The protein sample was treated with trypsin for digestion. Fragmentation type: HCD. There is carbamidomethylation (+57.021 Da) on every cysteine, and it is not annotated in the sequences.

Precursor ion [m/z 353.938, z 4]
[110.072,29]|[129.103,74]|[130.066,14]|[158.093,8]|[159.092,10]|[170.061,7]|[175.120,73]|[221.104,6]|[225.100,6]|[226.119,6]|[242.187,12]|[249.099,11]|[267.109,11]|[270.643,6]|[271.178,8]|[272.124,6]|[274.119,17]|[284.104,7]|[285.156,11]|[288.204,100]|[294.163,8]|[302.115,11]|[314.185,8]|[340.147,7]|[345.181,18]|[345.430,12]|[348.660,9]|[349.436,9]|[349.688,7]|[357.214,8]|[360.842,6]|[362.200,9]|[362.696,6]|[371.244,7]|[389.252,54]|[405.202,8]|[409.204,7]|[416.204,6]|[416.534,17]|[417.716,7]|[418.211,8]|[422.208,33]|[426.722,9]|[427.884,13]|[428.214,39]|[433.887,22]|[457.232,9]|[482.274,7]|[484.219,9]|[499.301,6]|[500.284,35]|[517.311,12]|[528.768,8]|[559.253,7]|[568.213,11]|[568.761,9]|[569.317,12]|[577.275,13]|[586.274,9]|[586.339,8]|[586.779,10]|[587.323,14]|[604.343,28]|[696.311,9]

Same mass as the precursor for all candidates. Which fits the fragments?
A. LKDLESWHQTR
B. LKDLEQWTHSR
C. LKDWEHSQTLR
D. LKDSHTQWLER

C, i.e. LKDWEHSQTLR. The number of matched b and y ions is 6 for A, 6 for B, 11 for C and 6 for D.

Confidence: 99%
Ion assignments: {"imm(H)": 110.072, "y1-NH3": 158.093, "imm(W)": 159.092, "y1": 175.120, "int. HS": 225.100, "b2": 242.187, "int. EH-H2O": 249.099, "int. EH": 267.109, "y2-NH3": 271.178, "int. DW-CO": 274.119, "y2": 288.204, "y5-NH3++": 294.163, "int. DW": 302.115, "precursor-H2O++++": 349.436, "precursor-H2O++++ 13C": 349.688, "b3": 357.214, "y6-H2O++": 362.200, "y3-H2O": 371.244, "y3": 389.252, "b6++": 405.202, "y7-H2O++": 426.722, "y10+++": 433.887, "y4-H2O": 499.301, "y4-NH3": 500.284, "y4": 517.311, "y8++": 528.768, "int. KDWE": 559.253, "int. DWEH": 568.213, "y9-H2O++": 577.275, "y9++": 586.274, "y9++ 13C": 586.779, "y5": 604.343}